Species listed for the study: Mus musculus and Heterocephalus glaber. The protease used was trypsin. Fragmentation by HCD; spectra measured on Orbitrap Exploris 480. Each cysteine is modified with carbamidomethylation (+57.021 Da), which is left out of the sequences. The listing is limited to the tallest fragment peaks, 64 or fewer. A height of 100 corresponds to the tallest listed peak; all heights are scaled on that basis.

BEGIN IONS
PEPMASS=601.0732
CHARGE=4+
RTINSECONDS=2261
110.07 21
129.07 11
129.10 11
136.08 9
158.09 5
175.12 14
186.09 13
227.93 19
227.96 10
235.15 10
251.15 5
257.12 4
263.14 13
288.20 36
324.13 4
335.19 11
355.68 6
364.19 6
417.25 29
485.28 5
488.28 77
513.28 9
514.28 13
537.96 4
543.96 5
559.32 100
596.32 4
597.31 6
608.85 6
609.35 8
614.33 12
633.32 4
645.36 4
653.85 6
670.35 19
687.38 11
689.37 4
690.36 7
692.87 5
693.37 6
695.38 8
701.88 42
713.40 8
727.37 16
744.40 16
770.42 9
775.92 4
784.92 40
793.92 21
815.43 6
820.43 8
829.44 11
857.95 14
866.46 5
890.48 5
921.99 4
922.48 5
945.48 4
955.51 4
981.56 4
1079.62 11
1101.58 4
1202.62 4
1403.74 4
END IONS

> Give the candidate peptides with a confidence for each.
YVIHTVGPIVHGEPSAGQAAELR 0.99

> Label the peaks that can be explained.
110.07 [immonium H] | 129.07 [internal AG] | 136.08 [immonium Y] | 158.09 [y1-17] | 175.12 [y1] | 186.09 [internal GQ] | 235.15 [a2] | 251.15 [internal IH] | 257.12 [internal AGQ] | 263.14 [b2] | 288.20 [y2] | 324.13 [internal HGE] | 335.19 [y6-18^2+] | 364.19 [y7-17^2+] | 417.25 [y3] | 485.28 [a4] | 488.28 [y4] | 513.28 [b4] | 559.32 [y5] | 596.32 [b5-18] | 608.85 [b11^2+] | 609.35 [b11^2+ isotope] | 614.33 [b5] | 670.35 [y6-17] | 687.38 [y6] | 692.87 [b13-18^2+] | 693.37 [b13-18^2+ isotope] | 695.38 [b6-18] | 701.88 [b13^2+] | 713.40 [b6] | 727.37 [y7-17] | 744.40 [y7] | 770.42 [b7] | 784.92 [b15-18^2+] | 793.92 [b15^2+] | 815.43 [y8] | 820.43 [b16-18^2+] | 829.44 [b16^2+] | 857.95 [b17^2+] | 1079.62 [b10]